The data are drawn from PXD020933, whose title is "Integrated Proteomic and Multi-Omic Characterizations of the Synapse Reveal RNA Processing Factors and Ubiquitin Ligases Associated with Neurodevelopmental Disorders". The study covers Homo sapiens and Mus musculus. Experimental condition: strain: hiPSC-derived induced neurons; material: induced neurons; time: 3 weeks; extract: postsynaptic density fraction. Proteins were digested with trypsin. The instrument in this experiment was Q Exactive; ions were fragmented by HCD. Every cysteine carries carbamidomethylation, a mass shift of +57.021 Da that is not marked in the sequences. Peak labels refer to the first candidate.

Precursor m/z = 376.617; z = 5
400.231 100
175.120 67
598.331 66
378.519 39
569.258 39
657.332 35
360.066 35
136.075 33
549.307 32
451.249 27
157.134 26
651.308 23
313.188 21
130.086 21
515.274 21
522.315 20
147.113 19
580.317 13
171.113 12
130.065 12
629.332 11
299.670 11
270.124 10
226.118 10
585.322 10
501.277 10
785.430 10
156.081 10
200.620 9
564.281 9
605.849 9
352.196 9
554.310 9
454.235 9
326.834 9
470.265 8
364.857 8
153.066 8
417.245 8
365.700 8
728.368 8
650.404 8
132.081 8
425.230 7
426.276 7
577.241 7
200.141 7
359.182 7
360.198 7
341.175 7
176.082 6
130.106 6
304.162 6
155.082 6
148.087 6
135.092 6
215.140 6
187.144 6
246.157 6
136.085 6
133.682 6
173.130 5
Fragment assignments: 175.120 y1, 200.620 y3^2, 299.670 y5^2, 313.188 internal KPS, 400.231 y3, 451.249 b5-18, 501.277 y4, 580.317 y5-18, 598.331 y5, 657.332 b7, 728.368 b8
Rank 1: AGSRPSTAKPSKIPTPQR
Match probability: 0.90
Lower-ranked matches: none close
Molecular formula: C80H139N27O25
Matched intensity: 37%
Cleavages seen: 6 of 17